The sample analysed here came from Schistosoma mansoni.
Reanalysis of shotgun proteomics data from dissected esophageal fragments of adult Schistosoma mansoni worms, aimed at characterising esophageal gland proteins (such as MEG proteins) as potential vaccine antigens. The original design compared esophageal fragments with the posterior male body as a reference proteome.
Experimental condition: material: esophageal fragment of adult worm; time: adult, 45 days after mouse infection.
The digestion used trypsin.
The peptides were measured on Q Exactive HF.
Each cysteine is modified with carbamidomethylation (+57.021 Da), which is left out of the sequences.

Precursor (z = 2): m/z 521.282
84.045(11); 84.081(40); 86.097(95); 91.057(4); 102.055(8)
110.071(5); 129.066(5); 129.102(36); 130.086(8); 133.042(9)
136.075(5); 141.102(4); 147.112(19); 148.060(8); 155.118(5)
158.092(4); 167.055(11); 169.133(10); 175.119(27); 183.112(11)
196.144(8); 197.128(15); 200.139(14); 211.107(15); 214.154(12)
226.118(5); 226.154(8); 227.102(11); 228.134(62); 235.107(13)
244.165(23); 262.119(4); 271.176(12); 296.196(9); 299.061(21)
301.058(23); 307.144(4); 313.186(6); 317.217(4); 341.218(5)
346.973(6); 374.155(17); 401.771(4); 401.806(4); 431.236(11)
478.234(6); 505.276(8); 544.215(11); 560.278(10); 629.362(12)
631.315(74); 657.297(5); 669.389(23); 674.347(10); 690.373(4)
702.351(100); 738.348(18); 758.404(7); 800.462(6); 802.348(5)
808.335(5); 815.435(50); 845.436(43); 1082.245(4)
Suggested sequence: VPSESANLPK
Posterior probability: 0.99
Next best: none close
Calculated mass: 1040.5502 Da; Intensity explained: 32%; Bond coverage: 5 of 9; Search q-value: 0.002; Protein: Putative homer (A0A3Q0KDV8)
Marked peaks:
84.05: imm E-H2O
84.08: imm K-NH3
86.10: imm L/I
102.06: imm E
129.10: y1-H2O
130.09: y1-NH3
147.11: y1
169.13: a2
197.13: b2
226.15: y2-H2O
244.17: y2
629.36: y6
758.40: y7
845.44: y8